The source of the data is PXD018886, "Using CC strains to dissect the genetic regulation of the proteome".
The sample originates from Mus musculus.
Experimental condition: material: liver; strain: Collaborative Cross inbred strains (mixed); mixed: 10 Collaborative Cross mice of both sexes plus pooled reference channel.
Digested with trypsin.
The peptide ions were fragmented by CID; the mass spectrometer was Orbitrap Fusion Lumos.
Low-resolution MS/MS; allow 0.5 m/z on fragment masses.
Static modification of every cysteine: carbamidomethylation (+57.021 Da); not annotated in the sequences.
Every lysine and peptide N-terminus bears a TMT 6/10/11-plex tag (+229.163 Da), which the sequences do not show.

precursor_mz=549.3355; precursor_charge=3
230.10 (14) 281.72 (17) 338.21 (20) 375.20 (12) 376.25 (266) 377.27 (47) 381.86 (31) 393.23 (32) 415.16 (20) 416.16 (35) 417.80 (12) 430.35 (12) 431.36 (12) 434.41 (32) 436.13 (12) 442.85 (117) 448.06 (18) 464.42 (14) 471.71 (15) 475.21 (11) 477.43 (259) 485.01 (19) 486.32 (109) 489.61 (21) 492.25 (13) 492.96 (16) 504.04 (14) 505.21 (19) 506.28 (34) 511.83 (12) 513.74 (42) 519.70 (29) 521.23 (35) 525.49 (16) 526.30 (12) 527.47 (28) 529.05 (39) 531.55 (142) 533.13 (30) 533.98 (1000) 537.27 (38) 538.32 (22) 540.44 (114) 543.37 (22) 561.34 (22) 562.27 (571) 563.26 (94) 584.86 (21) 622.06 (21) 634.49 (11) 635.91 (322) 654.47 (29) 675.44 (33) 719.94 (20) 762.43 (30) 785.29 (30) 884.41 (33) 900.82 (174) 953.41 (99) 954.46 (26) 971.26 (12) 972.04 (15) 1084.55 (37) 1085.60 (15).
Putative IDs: {"DLIDVVSLWK": "99%"}
Calculated monoisotopic mass: 1644.9856 Da | Mass error: -0.6 ppm | Bond coverage: 5 of 9 | Measured neutral mass: 1644.985 Da
Labelled peaks: 376.25 [y1]; 562.27 [y2]; 675.44 [y3]; 762.43 [y4]; 381.86 [y4²⁺]; 785.29 [b5]; 393.23 [b5²⁺]; 884.41 [b6]; 442.85 [b6²⁺]; 486.32 [b7²⁺]; 1084.55 [b8]; 635.91 [b9²⁺]; 953.41 [b7-H2O]; 477.43 [b7-H2O²⁺]; 533.98 [b8-H2O²⁺]; 377.27 [y1+i]; 563.26 [y2+i]; 954.46 [b7-H2O+i]; 1085.60 [b8+i]